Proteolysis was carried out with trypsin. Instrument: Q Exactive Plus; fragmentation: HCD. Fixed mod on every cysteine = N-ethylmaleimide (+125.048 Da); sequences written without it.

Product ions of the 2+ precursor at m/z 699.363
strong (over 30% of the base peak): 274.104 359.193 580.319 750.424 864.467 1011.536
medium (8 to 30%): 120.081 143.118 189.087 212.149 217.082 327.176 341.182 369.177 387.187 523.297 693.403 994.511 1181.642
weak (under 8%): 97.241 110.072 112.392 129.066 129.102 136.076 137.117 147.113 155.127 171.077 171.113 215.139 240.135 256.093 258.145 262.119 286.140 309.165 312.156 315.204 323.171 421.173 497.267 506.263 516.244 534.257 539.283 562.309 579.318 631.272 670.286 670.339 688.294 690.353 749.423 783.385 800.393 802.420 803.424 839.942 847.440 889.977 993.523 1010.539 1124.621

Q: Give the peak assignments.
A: [(120.081, "F immonium"), (137.117, "y(1)-H2O"), (143.118, "int. GI-CO"), (155.127, "y(1)"), (171.113, "int. GI"), (189.087, "a(2)"), (212.149, "y(2)"), (217.082, "b(2)"), (256.093, "b(3)-H2O"), (262.119, "int. FN"), (274.104, "b(3)"), (286.140, "int. DGI"), (309.165, "y(3)-H2O"), (312.156, "int. PVD"), (327.176, "y(3)"), (359.193, "a(4)"), (369.177, "b(4)-H2O"), (387.187, "b(4)"), (497.267, "y(10)-H2O^2"), (506.263, "a(5)"), (516.244, "b(5)-H2O"), (523.297, "y(5)"), (534.257, "b(5)"), (562.309, "y(6)-H2O"), (580.319, "y(6)"), (631.272, "b(6)-NH3"), (688.294, "b(7)-NH3"), (690.353, "parent-H2O^2"), (693.403, "y(7)"), (750.424, "y(8)"), (800.393, "b(8)-H2O"), (847.440, "y(9)-NH3"), (864.467, "y(9)"), (993.523, "y(10)-H2O"), (994.511, "y(10)-NH3"), (1011.536, "y(10)"), (1124.621, "y(11)"), (1181.642, "y(12)")]

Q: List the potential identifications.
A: TDGIFNGLGPVDGK[Label:13C(6)15N(2)], probability 99%

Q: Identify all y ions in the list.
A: y1, y2, y3, y5, y6, y7, y8, y9, y10, y11 and y12.